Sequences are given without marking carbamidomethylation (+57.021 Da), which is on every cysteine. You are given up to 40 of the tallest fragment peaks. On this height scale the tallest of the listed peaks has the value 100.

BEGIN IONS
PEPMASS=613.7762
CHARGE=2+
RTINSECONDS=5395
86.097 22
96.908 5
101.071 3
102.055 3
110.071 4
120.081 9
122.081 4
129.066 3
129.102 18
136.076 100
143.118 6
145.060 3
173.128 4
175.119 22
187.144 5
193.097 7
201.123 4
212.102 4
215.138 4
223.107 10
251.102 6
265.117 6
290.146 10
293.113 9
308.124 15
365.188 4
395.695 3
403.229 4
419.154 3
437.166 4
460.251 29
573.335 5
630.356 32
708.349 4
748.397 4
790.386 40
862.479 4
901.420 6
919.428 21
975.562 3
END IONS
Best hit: SGYECGLGIDR
Probability: 99%
PTMs: only the fixed ones; Molecular formula: C50H79N15O19S; Monoisotopic mass: 1225.5397 Da; Precursor mass error: -1.5 ppm; Bonds covered: 9 of 10; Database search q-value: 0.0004; Neutral mass: 1225.538 Da
Interpreted peaks:
| m/z | ion |
|---|---|
| 175.119 | y1 |
| 290.146 | y2 |
| 403.229 | y3 |
| 460.251 | y4 |
| 573.335 | y5 |
| 630.356 | y6 |
| 790.386 | y7 |
| 395.695 | y7^2 |
| 919.428 | y8 |
| 145.060 | b2 |
| 308.124 | b3 |
| 437.166 | b4 |
| 901.420 | y8-H2O |
| 419.154 | b4-H2O |
| 265.117 | int YE-CO |
| 293.113 | int YE |
| 86.097 | immonium L/I |
| 102.055 | immonium E |
| 136.076 | immonium Y |

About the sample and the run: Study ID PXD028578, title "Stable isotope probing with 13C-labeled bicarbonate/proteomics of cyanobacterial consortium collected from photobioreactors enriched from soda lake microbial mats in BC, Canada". The analysed material came from Phormidium sp. OSCR. Stable isotope probing with 13C-bicarbonate combined with metaproteomics was used to follow carbon transfer from the cyanobacterium Candidatus Phormidium alkaliphilum to heterotrophic members of an alkaliphilic soda-lake consortium. Cultures from a stirred photobioreactor received 2% 13C bicarbonate under a 16:8 h light:dark cycle. Samples were taken initially and at the end of each day and night over two days. Cell pellets lysed in SDT buffer with bead beating and heating; FASP tryptic digestion; nanoLC on 50 cm PepMap C18 column, 260 min gradient, Q Exactive Plus Orbitrap; 13C/12C of peptides by Calis-p. Conditions of this sample: material: cell pellet; treatment: 13C-bicarbonate (2% 13C); setting: stirred photobioreactor, 16:8 h light:dark. The protease used was trypsin. Precursors were fragmented using HCD.